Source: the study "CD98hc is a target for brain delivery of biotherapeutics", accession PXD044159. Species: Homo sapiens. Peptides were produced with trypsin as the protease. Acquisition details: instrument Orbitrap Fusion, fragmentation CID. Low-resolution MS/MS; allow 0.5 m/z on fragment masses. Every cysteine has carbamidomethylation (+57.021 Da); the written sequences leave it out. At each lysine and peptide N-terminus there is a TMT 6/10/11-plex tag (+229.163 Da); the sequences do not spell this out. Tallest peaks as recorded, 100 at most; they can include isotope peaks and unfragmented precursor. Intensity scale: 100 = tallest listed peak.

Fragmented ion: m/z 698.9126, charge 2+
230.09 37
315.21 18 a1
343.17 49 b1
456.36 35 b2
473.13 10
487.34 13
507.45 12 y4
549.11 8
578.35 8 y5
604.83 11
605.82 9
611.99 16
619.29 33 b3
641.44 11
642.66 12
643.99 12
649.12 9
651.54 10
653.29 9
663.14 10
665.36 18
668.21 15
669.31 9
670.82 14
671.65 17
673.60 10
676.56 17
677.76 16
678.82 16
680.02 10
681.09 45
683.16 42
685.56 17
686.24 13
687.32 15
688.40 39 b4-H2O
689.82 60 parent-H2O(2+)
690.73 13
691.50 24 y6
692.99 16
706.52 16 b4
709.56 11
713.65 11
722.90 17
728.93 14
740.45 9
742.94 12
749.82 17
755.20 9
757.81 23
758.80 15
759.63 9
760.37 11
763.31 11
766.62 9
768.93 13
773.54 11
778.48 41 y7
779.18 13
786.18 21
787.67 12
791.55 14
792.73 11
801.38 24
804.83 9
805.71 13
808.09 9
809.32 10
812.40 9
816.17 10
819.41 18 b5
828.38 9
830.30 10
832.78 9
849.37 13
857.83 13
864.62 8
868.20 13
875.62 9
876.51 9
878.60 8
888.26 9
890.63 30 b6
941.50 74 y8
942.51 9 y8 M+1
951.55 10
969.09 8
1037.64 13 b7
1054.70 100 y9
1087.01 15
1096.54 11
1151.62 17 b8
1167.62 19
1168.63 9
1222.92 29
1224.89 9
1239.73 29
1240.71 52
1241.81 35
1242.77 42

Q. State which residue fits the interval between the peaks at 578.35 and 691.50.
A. The peaks are 113.15 apart, matching leucine or isoleucine (L/I) with residue mass 113.08.

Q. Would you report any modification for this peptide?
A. No modification to report.

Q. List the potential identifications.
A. LLYSLAFNAR (0.99)

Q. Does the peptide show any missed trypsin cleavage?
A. Missed sites: 0.

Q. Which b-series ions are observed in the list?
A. b1, b2, b3, b4, b5, b6, b7 and b8.